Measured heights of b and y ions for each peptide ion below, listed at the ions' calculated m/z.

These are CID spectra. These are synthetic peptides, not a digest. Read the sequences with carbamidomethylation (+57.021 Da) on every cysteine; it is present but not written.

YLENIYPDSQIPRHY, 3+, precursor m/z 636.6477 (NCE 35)
182.0812	2	y_1+
238.1242	1	y_3++
277.1547	9	b_2+
286.6506	1	y_4++
319.1401	2	y_2+
343.1927	5	y_5++
406.1973	5	b_3+
407.2219	2	y_6++
450.7379	10	y_7++
475.2412	8	y_3+
508.2514	6	y_8++
520.2402	6	b_4+
556.7778	42	y_9++
572.2939	29	y_4+
638.3094	1	y_10++
685.3780	17	y_5+
694.8515	12	y_11++
751.8730	24	y_12++
795.4016	3	b_13++
796.3876	8	b_6+
813.4366	5	y_6+
816.3943	100	y_13++
863.9310	41	b_14++
872.9363	8	y_14++
893.4404	2	b_7+
900.4686	6	y_7+
1008.4673	3	b_8+
1015.4955	3	y_8+
1095.4993	1	b_9+
1112.5483	4	y_9+
1223.5579	1	b_10+
1275.6117	1	y_10+
1336.6420	1	b_11+
1388.6957	1	y_11+

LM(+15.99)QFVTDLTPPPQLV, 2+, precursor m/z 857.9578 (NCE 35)
261.1267	1	b_2+
359.2289	1	y_3+
389.1853	1	b_3+
456.2816	1	y_4+
536.2537	1	b_4+
553.3344	4	y_5+
635.3221	3	b_5+
650.3872	100	y_6+
736.3698	4	b_6+
751.4349	14	y_7+
964.4808	11	b_8+
979.5459	6	y_9+
1065.5286	65	b_9+
1080.5935	4	y_10+
1162.5813	1	b_10+
1179.6620	1	y_11+
1259.6340	1	b_11+
1326.7303	1	y_12+
1356.6868	1	b_12+
1454.7889	1	y_13+
1484.7454	1	b_13+

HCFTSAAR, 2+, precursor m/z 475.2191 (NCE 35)
175.1190	3	y_1+
246.1561	1	y_2+
253.1401	3	y_5++
298.0968	43	b_2+
317.1261	2	b_5++
317.1932	2	y_3+
326.6743	1	y_6++
352.6447	1	b_6++
404.2252	8	y_4+
406.6896	14	y_7++
445.1653	8	b_3+
505.2729	33	y_5+
546.2130	1	b_4+
633.2449	1	b_5+
652.3413	100	y_6+
704.2820	2	b_6+
775.3192	6	b_7+
812.3719	88	y_7+

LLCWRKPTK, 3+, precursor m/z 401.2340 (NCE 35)
147.1128	1	y_1+
173.1103	1	y_3++
227.1754	10	b_2+
248.1605	1	y_2+
315.2083	1	y_5++
345.2133	2	y_3+
365.1969	1	b_5++
387.2061	2	b_3+
408.2480	2	y_6++
429.2444	1	b_6++
473.3082	1	y_4+
477.7708	1	b_7++
488.2633	100	y_7++
528.2946	2	b_8++
544.8053	49	y_8++
629.4093	1	y_5+
729.3865	1	b_5+
815.4886	1	y_6+
857.4814	1	b_6+
975.5193	1	y_7+

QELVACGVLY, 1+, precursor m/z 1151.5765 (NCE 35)
371.1925	3	b_3+
394.2336	1	y_3+
451.2551	1	y_4+
470.2609	2	b_4+
541.2980	8	b_5+
611.2858	13	y_5+
682.3229	15	y_6+
701.3287	8	b_6+
758.3502	15	b_7+
781.3913	4	y_7+
857.4186	79	b_8+
894.4753	5	y_8+
970.5026	100	b_9+
1023.5179	1	y_9+

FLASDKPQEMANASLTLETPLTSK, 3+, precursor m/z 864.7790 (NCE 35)
261.1598	2	b_2+
273.1683	1	y_5++
332.1969	3	b_3+
335.1925	9	y_3+
380.2054	1	b_7++
388.2134	1	y_7++
419.2289	3	b_4+
444.2347	1	b_8++
448.2766	3	y_4+
495.2793	1	y_9++
534.2559	5	b_5+
545.3293	71	y_5+
551.8214	1	y_10++
609.7948	3	b_11++
630.8559	1	y_12++
646.3770	91	y_6+
662.3508	9	b_6+
666.8163	5	b_12++
702.3348	45	b_13++
723.3959	2	y_14++
745.8508	19	b_14++
759.4036	5	b_7+
775.4196	91	y_7+
788.9162	10	y_15++
802.3929	41	b_15++
852.9167	100	b_16++
853.4375	100	y_16++
887.4622	8	b_8+
888.5037	42	y_8+
909.4587	43	b_17++
973.9800	93	b_18++
989.5513	76	y_9+
1016.5048	17	b_9+
1030.0406	2	y_19++
1087.5541	5	y_20++
1102.6354	16	y_10+
1129.5723	25	b_21++
1147.5452	4	b_10+
1166.5886	9	y_22++
1189.6675	17	y_11+
1218.5823	6	b_11+
1223.6122	4	b_23++
1260.7046	5	y_12+
1332.6252	1	b_12+
1374.7474	2	y_13+
1403.6624	4	b_13+
1445.7845	3	y_14+
1576.8251	1	y_15+
1603.7784	1	b_15+

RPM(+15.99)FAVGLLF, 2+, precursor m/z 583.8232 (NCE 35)
166.0863	1	y_1+
254.1611	1	b_2+
279.1703	16	y_2+
310.1547	1	b_5++
359.6889	1	b_6++
388.1996	1	b_7++
392.2544	1	y_3+
401.1966	1	b_3+
444.7416	32	b_8++
449.2758	2	y_4+
501.2837	100	b_9++
548.2650	3	b_4+
548.3442	3	y_5+
619.3021	2	b_5+
619.3813	2	y_6+
718.3705	5	b_6+
766.4498	1	y_7+
775.3920	3	b_7+
888.4760	45	b_8+
913.4852	1	y_8+
1001.5601	7	b_9+
1010.5380	1	y_9+

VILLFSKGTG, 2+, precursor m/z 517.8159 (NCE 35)
177.0870	1	y_2+
213.1598	34	b_2+
225.1214	1	y_5++
234.1084	3	y_3+
326.2438	36	b_3+
355.1976	1	y_7++
362.2034	12	y_4+
401.2653	3	b_7++
411.7396	25	y_8++
439.3279	45	b_4+
449.2354	39	y_5+
468.2816	6	y_9++
480.2999	35	b_9++
586.3963	26	b_5+
596.3038	82	y_6+
673.4283	7	b_6+
709.3879	40	y_7+
801.5233	6	b_7+
822.4720	100	y_8+
858.5447	8	b_8+
935.5560	1	y_9+
959.5924	1	b_9+

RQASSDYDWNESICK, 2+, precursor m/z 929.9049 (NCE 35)
285.1670	1	b_2+
307.1435	36	y_2+
356.2041	5	b_3+
404.6828	5	b_7++
420.2275	9	y_3+
443.2361	5	b_4+
462.1963	5	b_8++
507.2596	45	y_4+
526.2293	7	y_8++
530.2681	7	b_5+
555.2360	34	b_9++
612.2574	7	b_10++
636.3021	15	y_5+
645.2951	100	b_6+
665.2744	8	y_10++
676.7787	9	b_11++
720.2947	10	b_12++
750.3451	13	y_6+
752.3065	5	y_12++
787.8250	10	y_13++
808.3584	19	b_7+
851.8543	6	y_14++
923.3854	51	b_8+
936.4244	8	y_7+
1051.4513	10	y_8+
1109.4647	17	b_9+
1214.5146	39	y_9+
1223.5076	10	b_10+
1329.5416	1	y_10+
1352.5502	32	b_11+
1416.5736	4	y_11+
1439.5822	18	b_12+
1503.6056	1	y_12+
1552.6663	31	b_13+
1574.6428	2	y_13+
1702.7013	3	y_14+
1712.6969	7	b_14+

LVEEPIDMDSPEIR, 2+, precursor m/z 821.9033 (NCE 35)
288.2030	4	y_2+
342.2024	7	b_3+
417.2456	3	y_3+
424.2025	1	y_7++
471.2449	19	b_4+
514.2984	22	y_4+
538.2581	2	y_9++
568.2977	5	b_5+
586.7844	28	y_10++
601.3304	19	y_5+
651.3057	9	y_11++
681.3818	14	b_6+
715.8270	35	y_12++
716.3574	35	y_6+
765.3613	19	y_13++
796.4087	9	b_7+
847.3978	16	y_7+
927.4492	12	b_8+
962.4247	22	y_8+
1042.4762	12	b_9+
1075.5088	7	y_9+
1129.5082	14	b_10+
1172.5616	100	y_10+
1226.5609	5	b_11+
1301.6042	12	y_11+
1355.6035	5	b_12+
1430.6467	10	y_12+
1468.6876	7	b_13+

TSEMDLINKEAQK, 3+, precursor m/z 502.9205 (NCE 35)
147.1128	1	y_1+
189.0870	12	b_2+
238.1292	1	y_4++
275.1714	1	y_2+
302.1767	1	y_5++
318.1296	3	b_3+
346.2085	1	y_3+
359.1981	2	y_6++
415.7402	3	y_7++
449.1701	1	b_4+
472.2822	16	y_8++
475.2511	2	y_4+
529.7957	11	y_9++
564.1970	3	b_5+
581.2764	1	b_10++
595.3159	24	y_10++
603.3461	2	y_5+
616.7950	1	b_11++
659.8372	100	y_11++
677.2811	2	b_6+
680.8243	1	b_12++
703.3532	37	y_12++
717.3890	1	y_6+
790.3651	1	b_7+
830.4730	1	y_7+
904.4081	1	b_8+
1058.5841	1	y_9+
1232.5828	1	b_11+